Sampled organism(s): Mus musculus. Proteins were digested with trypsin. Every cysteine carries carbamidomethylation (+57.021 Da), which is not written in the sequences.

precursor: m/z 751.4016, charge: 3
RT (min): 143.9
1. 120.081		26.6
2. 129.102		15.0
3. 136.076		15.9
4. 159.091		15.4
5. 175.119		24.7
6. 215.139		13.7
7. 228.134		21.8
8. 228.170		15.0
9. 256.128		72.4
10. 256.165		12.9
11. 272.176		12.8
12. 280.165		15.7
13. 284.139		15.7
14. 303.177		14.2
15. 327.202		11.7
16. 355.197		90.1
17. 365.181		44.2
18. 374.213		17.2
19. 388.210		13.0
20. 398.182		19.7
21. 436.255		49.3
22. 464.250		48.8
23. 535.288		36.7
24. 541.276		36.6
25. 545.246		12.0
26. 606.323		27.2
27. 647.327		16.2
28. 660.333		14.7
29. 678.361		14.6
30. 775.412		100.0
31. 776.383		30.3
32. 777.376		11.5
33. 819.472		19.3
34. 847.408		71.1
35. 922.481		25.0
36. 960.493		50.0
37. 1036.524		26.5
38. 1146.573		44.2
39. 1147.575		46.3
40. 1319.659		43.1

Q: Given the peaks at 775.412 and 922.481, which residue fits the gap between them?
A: Subtraction gives 147.069, which matches the residue mass of phenylalanine (F) (147.068).

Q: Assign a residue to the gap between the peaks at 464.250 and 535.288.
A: The difference is 71.038, which corresponds to alanine (A), residue mass 71.037.

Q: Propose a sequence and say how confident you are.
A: [-17.0265]-QPVGVAAIITPWNFPSAMITR, probability 0.99

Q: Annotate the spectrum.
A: 775.412: y7, 256.128: PSA internal, 436.255: a5, 464.250: b5, 365.181: b4, 1319.659: y11, 535.288: b6, 606.323: b7, 120.081: Imm-F, 1036.524: y9, 922.481: y8, 175.119: y1, 228.134: GVA internal, 398.182: PWN internal, 280.165: a3, 159.091: Imm-W, 660.333: y11++, 678.361: y6, 388.210: y7++, 256.165: VGV internal, 327.202: VGVA internal

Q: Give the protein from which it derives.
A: Succinate-semialdehyde dehydrogenase, mitochondrial (Aldh5a1, Q8BWF0), residues 181 to 201.

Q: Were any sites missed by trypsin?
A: The peptide contains none.

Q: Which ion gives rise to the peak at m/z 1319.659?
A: m/z 1319.659 is assigned as y11, that is, the last 11 residues (PWNFPSAMITR), charge 1+.

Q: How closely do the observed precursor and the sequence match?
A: A theoretical m/z of 751.4014 puts the error at +0.3 ppm.